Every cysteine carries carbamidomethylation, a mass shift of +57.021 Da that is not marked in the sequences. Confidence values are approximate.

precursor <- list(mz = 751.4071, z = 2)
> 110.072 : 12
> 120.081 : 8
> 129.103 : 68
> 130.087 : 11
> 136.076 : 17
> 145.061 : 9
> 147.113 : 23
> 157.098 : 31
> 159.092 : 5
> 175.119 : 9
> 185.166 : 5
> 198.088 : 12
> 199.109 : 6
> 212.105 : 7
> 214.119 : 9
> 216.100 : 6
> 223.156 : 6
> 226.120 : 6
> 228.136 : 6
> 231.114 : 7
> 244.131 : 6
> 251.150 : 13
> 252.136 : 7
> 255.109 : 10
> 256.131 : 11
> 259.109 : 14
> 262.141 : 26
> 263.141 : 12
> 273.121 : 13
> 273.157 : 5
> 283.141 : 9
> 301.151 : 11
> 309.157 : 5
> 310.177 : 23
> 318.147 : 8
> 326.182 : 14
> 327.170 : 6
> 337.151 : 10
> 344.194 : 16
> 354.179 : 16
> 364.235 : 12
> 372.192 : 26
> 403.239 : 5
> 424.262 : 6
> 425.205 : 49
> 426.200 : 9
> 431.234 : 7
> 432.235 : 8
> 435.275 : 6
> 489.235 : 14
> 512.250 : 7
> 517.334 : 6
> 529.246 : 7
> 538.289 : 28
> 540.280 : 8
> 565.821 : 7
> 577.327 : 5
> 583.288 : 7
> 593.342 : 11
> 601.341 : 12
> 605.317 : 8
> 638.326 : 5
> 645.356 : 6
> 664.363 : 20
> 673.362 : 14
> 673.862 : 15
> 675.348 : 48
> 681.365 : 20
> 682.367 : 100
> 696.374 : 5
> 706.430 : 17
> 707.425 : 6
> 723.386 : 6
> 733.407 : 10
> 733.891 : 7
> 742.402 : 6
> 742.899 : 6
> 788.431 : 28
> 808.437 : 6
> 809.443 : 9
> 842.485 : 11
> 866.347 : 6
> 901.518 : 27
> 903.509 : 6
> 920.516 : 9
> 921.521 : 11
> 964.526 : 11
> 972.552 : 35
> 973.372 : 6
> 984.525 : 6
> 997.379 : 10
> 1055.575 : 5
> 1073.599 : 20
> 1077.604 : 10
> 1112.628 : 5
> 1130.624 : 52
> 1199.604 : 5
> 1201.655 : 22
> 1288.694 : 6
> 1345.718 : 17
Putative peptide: GVGSAGTALLHIYDK, probability 99%
Molecular formula: C67H108N18O21
Theoretical neutral mass: 1500.7936 Da
Bond coverage: 13 of 14
Source protein: von Willebrand factor A domain-containing protein 2 (VWA2, Q5GFL6)
Order not fixed by the main ion series: G1-V2
Marked peaks:
129.103,a2
1130.624,y10
425.205,y3
675.348,y5
972.552,y8
157.098,b2
788.431,y6
538.289,y4
901.518,y7
262.141,y2
372.192,b5
147.113,y1
1201.655,y11
664.363,y13-18^2
1073.599,y9
1345.718,y13
136.076,immonium Y
354.179,b5-18
344.194,a5
673.862,y13^2 iso1
673.362,y13^2
251.150,internal-LH
273.121,internal-GSAG
198.088,internal-GSA-18
364.235,internal-LLH
110.072,immonium H
301.151,b4
130.087,y1-17
964.526,b11
1077.604,b12
214.119,b3
283.141,b4-18
145.061,internal-GS
565.821,y10^2
583.288,b8-18
512.250,b7-18
529.246,internal-HIYD
223.156,internal-LH-28
216.100,internal-GSA
742.899,precursor-17^2
244.131,y2-18
435.275,internal-ALLH
742.402,precursor-18^2
1288.694,y12
696.374,b9-18
273.157,a4

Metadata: In terms of species, the sample is from Homo sapiens. For these spectra the fragmentation method was HCD.